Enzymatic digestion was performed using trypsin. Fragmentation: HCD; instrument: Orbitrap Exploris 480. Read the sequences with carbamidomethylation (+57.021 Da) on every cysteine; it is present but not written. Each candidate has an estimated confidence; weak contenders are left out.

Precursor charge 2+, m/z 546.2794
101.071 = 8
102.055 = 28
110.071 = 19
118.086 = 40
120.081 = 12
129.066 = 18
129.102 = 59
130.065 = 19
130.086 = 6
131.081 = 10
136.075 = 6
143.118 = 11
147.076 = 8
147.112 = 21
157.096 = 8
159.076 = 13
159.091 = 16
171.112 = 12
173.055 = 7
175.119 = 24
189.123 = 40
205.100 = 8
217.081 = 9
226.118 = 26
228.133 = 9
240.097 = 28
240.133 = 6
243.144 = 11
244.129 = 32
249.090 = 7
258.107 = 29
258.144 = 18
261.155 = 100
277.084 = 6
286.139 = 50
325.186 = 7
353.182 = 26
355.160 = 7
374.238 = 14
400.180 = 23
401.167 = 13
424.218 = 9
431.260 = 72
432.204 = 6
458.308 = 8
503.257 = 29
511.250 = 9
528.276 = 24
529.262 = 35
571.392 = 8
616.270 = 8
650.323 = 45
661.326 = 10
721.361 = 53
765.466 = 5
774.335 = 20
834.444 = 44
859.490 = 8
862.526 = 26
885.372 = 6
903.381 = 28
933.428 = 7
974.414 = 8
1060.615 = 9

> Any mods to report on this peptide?
Nope.

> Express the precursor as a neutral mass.
1090.544 Da, from (m/z − 1.00728) × 2.

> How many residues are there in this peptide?
Number of residues: 9.

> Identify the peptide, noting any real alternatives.
EQLAFAQER (prob. 0.99)

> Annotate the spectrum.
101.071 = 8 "imm(Q)"
102.055 = 28 "a1"
110.071 = 19 "unknown"
118.086 = 40 "unknown"
120.081 = 12 "imm(F)"
129.066 = 18 "unknown"
129.102 = 59 "unknown"
130.065 = 19 "unknown"
130.086 = 6 "unknown"
131.081 = 10 "unknown"
136.075 = 6 "unknown"
143.118 = 11 "unknown"
147.076 = 8 "unknown"
147.112 = 21 "unknown"
157.096 = 8 "unknown"
159.076 = 13 "unknown"
159.091 = 16 "unknown"
171.112 = 12 "unknown"
173.055 = 7 "unknown"
175.119 = 24 "y1"
189.123 = 40 "unknown"
205.100 = 8 "unknown"
217.081 = 9 "unknown"
226.118 = 26 "unknown"
228.133 = 9 "unknown"
240.097 = 28 "b2-H2O"
240.133 = 6 "unknown"
243.144 = 11 "unknown"
244.129 = 32 "unknown"
249.090 = 7 "unknown"
258.107 = 29 "b2"
258.144 = 18 "unknown"
261.155 = 100 "unknown"
277.084 = 6 "unknown"
286.139 = 50 "unknown"
325.186 = 7 "unknown"
353.182 = 26 "b3-H2O"
355.160 = 7 "unknown"
374.238 = 14 "unknown"
400.180 = 23 "unknown"
401.167 = 13 "unknown"
424.218 = 9 "b4-H2O"
431.260 = 72 "unknown"
432.204 = 6 "unknown"
458.308 = 8 "unknown"
503.257 = 29 "y4"
511.250 = 9 "unknown"
528.276 = 24 "unknown"
529.262 = 35 "unknown"
571.392 = 8 "unknown"
616.270 = 8 "unknown"
650.323 = 45 "y5"
661.326 = 10 "unknown"
721.361 = 53 "y6"
765.466 = 5 "unknown"
774.335 = 20 "unknown"
834.444 = 44 "y7"
859.490 = 8 "unknown"
862.526 = 26 "unknown"
885.372 = 6 "unknown"
903.381 = 28 "unknown"
933.428 = 7 "unknown"
974.414 = 8 "unknown"
1060.615 = 9 "unknown"
Another precursor seems to contribute: M(ox)EDGQPTPGHLVIAR (3+), giving b2 277.084, y4 458.308, y5 571.392, y7 765.466, y8 862.526